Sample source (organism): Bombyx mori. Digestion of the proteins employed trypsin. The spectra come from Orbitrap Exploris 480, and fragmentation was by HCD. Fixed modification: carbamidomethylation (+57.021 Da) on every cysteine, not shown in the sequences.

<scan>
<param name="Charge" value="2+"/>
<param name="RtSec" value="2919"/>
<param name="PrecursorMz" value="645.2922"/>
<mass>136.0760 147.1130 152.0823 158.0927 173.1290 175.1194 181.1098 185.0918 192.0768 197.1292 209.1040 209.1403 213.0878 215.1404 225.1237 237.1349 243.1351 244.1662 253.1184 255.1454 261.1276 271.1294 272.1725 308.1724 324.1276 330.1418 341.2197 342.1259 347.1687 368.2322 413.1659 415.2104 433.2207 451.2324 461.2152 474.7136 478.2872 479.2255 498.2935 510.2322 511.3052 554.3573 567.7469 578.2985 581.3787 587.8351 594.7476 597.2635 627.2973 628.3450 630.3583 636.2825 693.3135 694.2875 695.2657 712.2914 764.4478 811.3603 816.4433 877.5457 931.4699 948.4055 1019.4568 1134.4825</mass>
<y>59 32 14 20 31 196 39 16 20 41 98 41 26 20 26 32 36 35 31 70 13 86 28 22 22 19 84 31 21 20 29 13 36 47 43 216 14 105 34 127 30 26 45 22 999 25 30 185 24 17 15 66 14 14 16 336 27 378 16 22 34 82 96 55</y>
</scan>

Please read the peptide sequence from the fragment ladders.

Charge 2+ and m/z 645.2922 put the neutral mass of the precursor at 1288.570 Da.

y ladder, starting at 19.018 for water plus a proton, read from the C-terminus:
y1 175.1194: +156.1016 = R
y3 347.1687: +172.0493 = a mass that would fit D + G
y4 510.2322: +163.0635 = Y
y5 597.2635: +87.0313 = S
y6 712.2914: +115.0279 = D
y7 811.3603: +99.0689 = V
y9 1019.4568: +208.0965 = a mass that would fit A + H
y10 1134.4825: +115.0257 = D
From the last y ion to the intact peptide (MH+): 155.09 = L/I with the terminal +42.01

b ladder from the N-terminus, baseline proton = 1.007:
b? 271.1294: +270.1221 = a stretch of undetermined residues
b? 479.2255: +208.0961 = a mass that would fit A + H
b? 578.2985: +99.0730 = V

Partial sequence: [Acetyl]-LD[208.0961 Da]VDSY[172.0493 Da]R. Each L may be isoleucine.

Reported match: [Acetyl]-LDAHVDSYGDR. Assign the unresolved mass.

- AH: calculated 208.096, observed 208.0961
- GD: calculated 172.048, observed 172.0493
Calculated mass 1288.568 Da; observed 1288.570 Da.

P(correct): 85%
Ions assigned:
136.0760,Y immonium
158.0927,y_1-NH3
175.1194,y_1
181.1098,AH-CO internal
209.1040,AH internal
209.1403,HV-CO internal
237.1349,HV internal
243.1351,a_2
253.1184,b_2-H2O
271.1294,b_2
308.1724,AHV internal
330.1418,y_3-NH3
347.1687,y_3
451.2324,a_4
461.2152,b_4-H2O
474.7136,y_8++
479.2255,b_4
510.2322,y_4
567.7469,y_10++
578.2985,b_5
597.2635,y_5
636.2825,precursor-H2O++
694.2875,y_6-H2O
695.2657,y_6-NH3
712.2914,y_6
811.3603,y_7
1019.4568,y_9
1134.4825,y_10